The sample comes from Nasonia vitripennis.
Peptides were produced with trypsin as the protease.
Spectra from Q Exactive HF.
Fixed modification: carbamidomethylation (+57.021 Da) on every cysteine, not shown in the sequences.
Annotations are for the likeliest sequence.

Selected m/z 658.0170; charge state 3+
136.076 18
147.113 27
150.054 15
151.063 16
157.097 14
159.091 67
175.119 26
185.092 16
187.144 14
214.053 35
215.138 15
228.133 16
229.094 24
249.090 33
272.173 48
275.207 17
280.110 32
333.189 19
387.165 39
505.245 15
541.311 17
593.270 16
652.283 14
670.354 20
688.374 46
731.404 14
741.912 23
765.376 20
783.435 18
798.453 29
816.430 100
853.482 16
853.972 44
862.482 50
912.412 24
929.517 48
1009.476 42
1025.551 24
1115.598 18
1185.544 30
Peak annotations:
| m/z | ion |
|---|---|
| 147.113 | y(1) +K |
| 275.207 | y(2) +K |
| 541.311 | y(4) +HE |
| 670.354 | y(5) +E |
| 783.435 | y(6) +I |
| 741.912 | y(12)^2 |
| 798.453 | y(13)^2 +I |
| 862.482 | y(14)^2 +Q |
| 249.090 | b(2) +TM(ox) |
| 853.482 | y(14)-18^2 |
| 853.972 | y(14)-17^2 |
| 185.092 | b(2)-64 |
Putative peptide: TM(ox)QIDTLKELIEHEKK, probability 99%
Precursor error: -2.8 ppm
Explained intensity: 28%